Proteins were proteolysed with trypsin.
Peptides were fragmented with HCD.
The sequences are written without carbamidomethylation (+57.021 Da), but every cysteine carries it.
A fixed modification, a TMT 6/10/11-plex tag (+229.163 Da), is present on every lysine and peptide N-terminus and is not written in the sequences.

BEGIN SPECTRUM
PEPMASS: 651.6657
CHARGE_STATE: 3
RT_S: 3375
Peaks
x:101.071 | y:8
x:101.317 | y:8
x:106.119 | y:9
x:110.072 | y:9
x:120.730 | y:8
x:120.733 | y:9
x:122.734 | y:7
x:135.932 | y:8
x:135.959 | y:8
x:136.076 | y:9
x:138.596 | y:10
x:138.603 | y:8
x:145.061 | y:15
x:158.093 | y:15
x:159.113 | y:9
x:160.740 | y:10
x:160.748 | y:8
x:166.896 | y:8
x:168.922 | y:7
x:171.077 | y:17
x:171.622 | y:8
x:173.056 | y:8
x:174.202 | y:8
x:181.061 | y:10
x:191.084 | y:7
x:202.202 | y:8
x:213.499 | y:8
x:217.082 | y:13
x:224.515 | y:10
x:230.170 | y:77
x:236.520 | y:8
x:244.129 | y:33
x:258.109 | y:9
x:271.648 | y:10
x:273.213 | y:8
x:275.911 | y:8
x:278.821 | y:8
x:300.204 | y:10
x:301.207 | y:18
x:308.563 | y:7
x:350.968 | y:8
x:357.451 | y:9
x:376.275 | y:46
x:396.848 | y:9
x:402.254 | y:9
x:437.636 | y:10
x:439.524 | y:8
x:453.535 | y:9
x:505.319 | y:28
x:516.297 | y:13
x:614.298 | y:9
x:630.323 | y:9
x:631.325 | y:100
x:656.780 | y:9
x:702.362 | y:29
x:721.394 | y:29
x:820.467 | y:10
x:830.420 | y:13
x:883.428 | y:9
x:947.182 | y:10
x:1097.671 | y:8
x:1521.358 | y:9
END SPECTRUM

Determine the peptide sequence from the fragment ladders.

Neutral precursor mass: 1951.975 Da, from m/z 651.6657 at charge 3+.

The y-ion series, read from the C-terminus, with a start of 19.018 (water plus a proton):
y1 376.275: +357.257 = K(+229.16)
y2 505.319: +129.044 = E
y4 721.394: +216.075 = a mass that would fit D + T, or E + S
y5 820.467: +99.073 = V
Gap from the last y ion to MH+: 1132.52 = a stretch of undetermined residues

Reading the b ions from the N-terminus, with a proton (1.007) as the start:
b1 301.207: +300.200 = A with the terminal +229.16
b2 402.254: +101.047 = T
b3 516.297: +114.043 = N
b4 631.325: +115.028 = D
b5 702.362: +71.037 = A
b6 830.420: +128.058 = Q

Across the two ladders, b 830.420 to the complement of y 820.467: 303.10 = a stretch of undetermined residues

Reading, N- to C-terminus: ATNDAQ<gap 303.10>V<gap 216.075>EK (unresolved stretches are given as masses).

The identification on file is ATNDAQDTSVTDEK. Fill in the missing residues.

DTS accounts for the 303.10 gap (calc. 303.107).
TD accounts for the 216.075 gap (calc. 216.075).
The whole peptide comes to 1951.974 Da, against 1951.975 measured.

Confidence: 99%
Explained peaks: immonium Q 101.071; whole tag 230.170; a1+ 273.213; b1+ 301.207; y1+ 376.275; b2+ 402.254; y2+ 505.319; b3+ 516.297; b4-NH3+ 614.298; b4+ 631.325; b5+ 702.362; y4+ 721.394; y5+ 820.467; b6+ 830.420